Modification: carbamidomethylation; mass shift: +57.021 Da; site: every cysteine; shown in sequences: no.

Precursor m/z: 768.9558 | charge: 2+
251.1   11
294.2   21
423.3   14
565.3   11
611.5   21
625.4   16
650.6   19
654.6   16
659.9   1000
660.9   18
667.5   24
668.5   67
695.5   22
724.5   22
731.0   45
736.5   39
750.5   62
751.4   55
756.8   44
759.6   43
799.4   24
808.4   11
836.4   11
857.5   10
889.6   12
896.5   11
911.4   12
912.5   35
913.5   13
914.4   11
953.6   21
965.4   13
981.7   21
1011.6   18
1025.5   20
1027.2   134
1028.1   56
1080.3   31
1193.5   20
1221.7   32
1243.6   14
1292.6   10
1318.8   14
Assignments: 294.2 -> y_2, 423.3 -> y_3, 611.5 -> y_10(2+), 625.4 -> b_6, 659.9 -> y_11(2+), 695.5 -> y_12(2+), 799.4 -> y_6, 912.5 -> y_7, 913.5 -> y_7 13C, 1221.7 -> y_10, 1243.6 -> b_11
Candidate: FAPPLVIK[Label:2H(4)]EDELR[Label:13C(6)] (very high)
Modified residues: a SILAC label on K8 and a heavy SILAC label on R13
Chemical formula: C65[13C]6H111[2H]4N17O20
Matched intensity: 57%
Protein: Ornithine aminotransferase, mitochondrial (OAT, P04181)
Residues: 414-426
Order not fixed by the main ion series: P4-V6, K8-D10, L12-R13

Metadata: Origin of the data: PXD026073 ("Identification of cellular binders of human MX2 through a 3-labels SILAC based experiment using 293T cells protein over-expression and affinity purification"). The sample was obtained from Homo sapiens. Sample conditions: strain: 293T; material: cell lysate; extract: streptavidin affinity purification. Cleavage enzyme: trypsin. Instrument used: LTQ Orbitrap Velos. Fragments were measured at unit resolution, so match them within 0.5 m/z.